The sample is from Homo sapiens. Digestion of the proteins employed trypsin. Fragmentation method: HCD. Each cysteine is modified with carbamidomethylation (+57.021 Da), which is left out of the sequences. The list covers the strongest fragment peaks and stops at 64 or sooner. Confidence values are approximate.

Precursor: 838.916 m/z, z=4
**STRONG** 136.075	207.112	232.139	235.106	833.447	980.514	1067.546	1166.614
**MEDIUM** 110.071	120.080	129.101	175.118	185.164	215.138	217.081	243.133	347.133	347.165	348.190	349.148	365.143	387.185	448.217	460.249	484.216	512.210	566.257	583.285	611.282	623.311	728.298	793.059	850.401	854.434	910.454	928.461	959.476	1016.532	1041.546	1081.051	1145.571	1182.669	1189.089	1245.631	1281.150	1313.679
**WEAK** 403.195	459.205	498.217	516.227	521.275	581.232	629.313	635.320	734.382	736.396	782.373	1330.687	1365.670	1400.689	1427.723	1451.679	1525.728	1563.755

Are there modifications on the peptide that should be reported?
None.

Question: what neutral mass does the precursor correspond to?
The expression (m/z − 1.00728) × 4 evaluates to 3351.635 Da.

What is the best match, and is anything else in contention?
{"AYLESEVAISEELVQKYSNSALGHVNCTIK": 0.99}

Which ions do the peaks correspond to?
521.275 y4 | 635.320 y5 | 734.382 y6 | 928.461 y8 | 1041.546 y9 | 1400.689 y13 | 1563.755 y14 | 782.373 y14²⁺ | 910.454 y16²⁺ | 1016.532 y18²⁺ | 1081.051 y19²⁺ | 1145.571 y20²⁺ | 1189.089 y21²⁺ | 793.059 y21³⁺ | 1245.631 y22²⁺ | 1281.150 y23²⁺ | 854.434 y23³⁺ | 1330.687 y24²⁺ | 959.476 y26³⁺ | 235.106 b2 | 348.190 b3 | 129.101 y1-H2O | 207.112 a2 | 347.133 int. YSN-H2O | 365.143 int. YSN | 387.185 int. SEVA | 459.205 int. LESE | 110.071 H immonium | 136.075 Y immonium

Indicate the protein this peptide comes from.
Reticulon-4 (RTN4, Q9NQC3), residues 1075 to 1104.

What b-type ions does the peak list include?
b2 and b3.